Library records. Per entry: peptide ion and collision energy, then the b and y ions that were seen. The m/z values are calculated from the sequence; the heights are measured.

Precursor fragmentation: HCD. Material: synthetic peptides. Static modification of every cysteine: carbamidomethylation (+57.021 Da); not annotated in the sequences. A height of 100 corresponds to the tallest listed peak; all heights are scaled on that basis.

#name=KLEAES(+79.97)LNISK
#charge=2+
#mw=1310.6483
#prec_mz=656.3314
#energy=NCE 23
147.113 (42) (y1)
234.145 (100) (y2)
242.186 (26) (b2)
347.229 (23) (y3)
371.229 (32) (b3)
461.272 (35) (y4)
571.309 (18) (b5)
574.356 (23) (y5)
741.354 (29) (y6)
941.434 (48) (y8)
965.434 (21) (b8)
1070.477 (57) (y9)
1078.518 (67) (b9)
1165.550 (36) (b10)
1183.561 (65) (y10)

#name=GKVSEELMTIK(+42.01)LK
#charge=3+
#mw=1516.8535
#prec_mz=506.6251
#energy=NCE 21
147.113 (2) (y1)
186.124 (6) (b2)
260.197 (6) (y2)
272.197 (4) (y4(2+))
315.658 (4) (b6(2+))
322.721 (23) (y5(2+))
372.200 (11) (b7(2+))
388.241 (24) (y6(2+))
430.302 (23) (y3)
437.721 (6) (b8(2+))
444.783 (4) (y7(2+))
488.244 (8) (b9(2+))
543.386 (31) (y4)
630.309 (36) (b6)
644.434 (100) (y5)
666.876 (1) (y11(2+))
686.381 (2) (b12(2+))
743.393 (68) (b7)
775.475 (41) (y6)
874.434 (16) (b8)
888.559 (3) (y7)
975.482 (5) (b9)

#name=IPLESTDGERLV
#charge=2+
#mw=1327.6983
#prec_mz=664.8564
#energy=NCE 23
211.144 (11) (b2)
324.228 (5) (b3)
387.271 (2) (y3)
453.271 (9) (b4)
540.303 (2) (b5)
549.775 (6) (b10(2+))
559.788 (2) (y10(2+))
573.336 (7) (y5)
606.317 (11) (b11(2+))
608.314 (100) (y11(2+))
641.350 (1) (b6)
688.362 (5) (y6)
756.377 (4) (b7)
789.410 (7) (y7)
876.442 (18) (y8)
1005.485 (17) (y9)
1118.569 (16) (y10)
1215.622 (7) (y11)

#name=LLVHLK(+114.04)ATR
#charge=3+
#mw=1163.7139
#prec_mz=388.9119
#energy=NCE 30
175.119 (6) (y1)
227.175 (5) (b2)
276.167 (4) (y2)
347.204 (10) (y3)
351.716 (2) (y5(2+))
420.246 (100) (y6(2+))
463.303 (2) (b4)
469.780 (36) (y7(2+))
526.322 (22) (y8(2+))
589.342 (25) (y4)
702.426 (44) (y5)
839.485 (12) (y6)